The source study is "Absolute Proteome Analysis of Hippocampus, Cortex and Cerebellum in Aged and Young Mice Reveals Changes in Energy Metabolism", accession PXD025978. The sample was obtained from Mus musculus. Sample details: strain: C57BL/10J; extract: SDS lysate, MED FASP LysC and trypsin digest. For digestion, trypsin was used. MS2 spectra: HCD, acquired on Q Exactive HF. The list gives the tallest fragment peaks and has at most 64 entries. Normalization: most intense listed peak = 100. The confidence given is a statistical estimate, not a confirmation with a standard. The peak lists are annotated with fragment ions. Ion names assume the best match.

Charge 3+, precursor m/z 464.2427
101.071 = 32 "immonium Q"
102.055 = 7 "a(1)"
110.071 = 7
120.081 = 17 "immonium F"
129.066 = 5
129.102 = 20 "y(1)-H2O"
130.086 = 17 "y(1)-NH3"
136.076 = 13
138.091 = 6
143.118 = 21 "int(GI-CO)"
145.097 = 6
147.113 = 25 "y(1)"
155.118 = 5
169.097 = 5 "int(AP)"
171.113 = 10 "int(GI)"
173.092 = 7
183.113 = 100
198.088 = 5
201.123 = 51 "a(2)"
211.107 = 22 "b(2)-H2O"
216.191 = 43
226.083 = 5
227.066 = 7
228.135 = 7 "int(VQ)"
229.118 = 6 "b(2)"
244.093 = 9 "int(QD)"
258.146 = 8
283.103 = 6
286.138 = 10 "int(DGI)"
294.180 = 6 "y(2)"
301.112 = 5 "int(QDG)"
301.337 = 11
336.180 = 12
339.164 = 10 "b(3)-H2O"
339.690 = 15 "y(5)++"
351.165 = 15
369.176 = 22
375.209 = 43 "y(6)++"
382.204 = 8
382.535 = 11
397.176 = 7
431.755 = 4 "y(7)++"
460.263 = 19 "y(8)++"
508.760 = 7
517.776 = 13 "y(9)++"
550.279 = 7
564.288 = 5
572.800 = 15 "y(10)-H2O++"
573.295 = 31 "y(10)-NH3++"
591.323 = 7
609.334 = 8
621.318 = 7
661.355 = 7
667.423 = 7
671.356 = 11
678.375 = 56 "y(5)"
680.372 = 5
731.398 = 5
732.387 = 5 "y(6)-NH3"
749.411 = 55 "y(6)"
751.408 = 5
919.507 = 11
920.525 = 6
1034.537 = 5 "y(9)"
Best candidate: EVQDGIAPRMFK (0.99)
PTMs: none
Molecular formula: C61H99N17O18S
Theoretical neutral mass: 1389.7075 Da
Precursor mass error: -0.9 ppm
Matched intensity: 57%
Protein: Ubiquitin carboxyl-terminal hydrolase 5 (Usp5, P56399)
Position in protein: 407-418
Precursor neutral mass: 1389.706 Da
Order taken from the database: E1-V2, P8-M10